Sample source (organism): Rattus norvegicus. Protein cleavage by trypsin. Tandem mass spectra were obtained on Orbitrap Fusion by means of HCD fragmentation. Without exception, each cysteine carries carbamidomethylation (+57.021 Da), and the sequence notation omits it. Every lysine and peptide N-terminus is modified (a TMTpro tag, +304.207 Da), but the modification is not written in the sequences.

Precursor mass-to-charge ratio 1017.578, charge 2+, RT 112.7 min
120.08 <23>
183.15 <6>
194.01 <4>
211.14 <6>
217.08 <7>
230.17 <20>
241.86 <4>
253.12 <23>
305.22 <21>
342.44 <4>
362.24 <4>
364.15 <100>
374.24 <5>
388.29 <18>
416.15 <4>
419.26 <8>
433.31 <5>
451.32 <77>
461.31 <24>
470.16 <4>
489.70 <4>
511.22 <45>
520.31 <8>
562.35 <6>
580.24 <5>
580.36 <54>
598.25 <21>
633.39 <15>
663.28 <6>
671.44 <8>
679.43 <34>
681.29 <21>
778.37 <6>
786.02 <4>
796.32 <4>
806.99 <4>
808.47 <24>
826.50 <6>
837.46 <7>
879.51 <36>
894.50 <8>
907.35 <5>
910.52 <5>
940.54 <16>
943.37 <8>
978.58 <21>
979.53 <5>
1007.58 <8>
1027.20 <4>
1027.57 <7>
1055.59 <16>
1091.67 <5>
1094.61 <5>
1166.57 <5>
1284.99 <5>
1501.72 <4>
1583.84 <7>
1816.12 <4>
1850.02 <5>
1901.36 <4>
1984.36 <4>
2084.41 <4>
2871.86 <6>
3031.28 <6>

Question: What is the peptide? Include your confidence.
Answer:
1. NTLFNLSNFLDK, probability 0.99

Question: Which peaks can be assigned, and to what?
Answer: 120.08 -> imm. F; 305.22 -> intact tag; 419.26 -> b1; 433.31 -> y1-H2O; 451.32 -> y1; 520.31 -> b2; 633.39 -> b3; 679.43 -> y3; 826.50 -> y4; 894.50 -> b5; 940.54 -> y5; 1007.58 -> b6; 1027.57 -> y6; 1094.61 -> b7; 1583.84 -> b11